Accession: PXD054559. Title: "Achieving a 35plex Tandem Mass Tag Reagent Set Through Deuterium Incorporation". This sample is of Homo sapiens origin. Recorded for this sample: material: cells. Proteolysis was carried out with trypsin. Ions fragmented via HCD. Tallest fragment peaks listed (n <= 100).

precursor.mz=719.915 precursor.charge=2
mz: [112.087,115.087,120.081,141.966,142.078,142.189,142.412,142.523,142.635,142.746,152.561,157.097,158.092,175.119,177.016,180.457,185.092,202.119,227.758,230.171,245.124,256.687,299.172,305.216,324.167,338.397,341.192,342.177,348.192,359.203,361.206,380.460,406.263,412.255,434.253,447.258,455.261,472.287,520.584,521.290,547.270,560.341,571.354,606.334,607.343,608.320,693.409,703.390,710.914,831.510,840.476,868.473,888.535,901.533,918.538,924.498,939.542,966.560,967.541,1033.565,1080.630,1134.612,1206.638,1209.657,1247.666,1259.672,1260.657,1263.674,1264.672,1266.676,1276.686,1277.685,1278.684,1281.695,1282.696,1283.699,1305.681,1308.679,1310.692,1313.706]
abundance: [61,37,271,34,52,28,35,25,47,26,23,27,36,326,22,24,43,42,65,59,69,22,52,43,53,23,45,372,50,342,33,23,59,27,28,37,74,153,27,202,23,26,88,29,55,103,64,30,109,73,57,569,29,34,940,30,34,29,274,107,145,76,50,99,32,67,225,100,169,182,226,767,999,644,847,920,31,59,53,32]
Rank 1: [TMTpro]-TDSLFVLPSR [0.99]
Modified residues: a TMTpro tag on the N-terminus; Formula: C59[13C]7H108N14[15N]2O19; Intensity explained: 41%; Source protein: E3 ubiquitin-protein ligase RBBP6 (RBBP6, Q7Z6E9); Species: Homo sapiens; Observed mass: 1437.815 Da; Stretches of unproven order: L4-F5, P8-S9
Assignments: 175.119 (y1); 359.203 (y3); 472.287 (y4); 571.354 (y5); 831.510 (y7); 918.538 (y8); 1033.565 (y9); 406.263 (b1); 521.290 (b2); 608.320 (b3); 868.473 (b5); 967.541 (b6); 1080.630 (b7); 158.092 (y1-NH3); 245.124 (y2-NH3); 341.192 (y3-H2O); 342.177 (y3-NH3); 455.261 (y4-NH3); 703.390 (b4-H2O); 840.476 (a5); 939.542 (a6); 710.914 (precursor-H2O^2); 348.192 (internal SLF); 447.258 (internal SLFV); 112.087 (R-NH3 immonium); 120.081 (F immonium); 305.216 (cleaved tag)